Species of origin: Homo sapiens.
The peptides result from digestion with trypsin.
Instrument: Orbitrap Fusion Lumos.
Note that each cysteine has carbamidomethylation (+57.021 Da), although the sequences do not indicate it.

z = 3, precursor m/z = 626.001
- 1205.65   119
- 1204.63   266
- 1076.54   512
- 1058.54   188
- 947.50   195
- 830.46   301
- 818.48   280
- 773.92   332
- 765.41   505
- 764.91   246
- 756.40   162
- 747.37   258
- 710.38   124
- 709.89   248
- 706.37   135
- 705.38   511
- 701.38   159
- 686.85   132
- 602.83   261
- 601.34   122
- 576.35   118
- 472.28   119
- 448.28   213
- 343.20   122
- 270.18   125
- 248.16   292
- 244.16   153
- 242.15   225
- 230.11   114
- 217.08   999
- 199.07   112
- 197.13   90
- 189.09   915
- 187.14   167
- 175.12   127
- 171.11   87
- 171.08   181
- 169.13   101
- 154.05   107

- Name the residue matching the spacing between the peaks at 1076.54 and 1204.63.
  Here the gap is 128.09, a match for lysine (K) with its residue mass of 128.09.

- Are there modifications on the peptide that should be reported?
  No, nothing to report.

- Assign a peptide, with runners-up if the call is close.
  SEIQTLKEEIEQSLTK
ID confidence: very strong, 99%

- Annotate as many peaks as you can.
  217.08 → b2
189.09 → a2
1076.54 → y9
705.38 → y6
765.41 → y13-NH3^2
773.92 → y13^2
830.46 → y14^2
248.16 → y2
1204.63 → y10
602.83 → y10^2
709.89 → y12^2
764.91 → y13-H2O^2
242.15 → internal IQ
448.28 → y4
947.50 → y8
1058.54 → b9
701.38 → y12-NH3^2
343.20 → internal IQT
230.11 → internal QT
199.07 → b2-H2O

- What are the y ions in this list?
  y2, y4, y6, y8, y9, y10, y12, y13 and y14.

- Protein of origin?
  E3 ubiquitin/ISG15 ligase TRIM25 (TRIM25, Q14258), residues 286 to 301.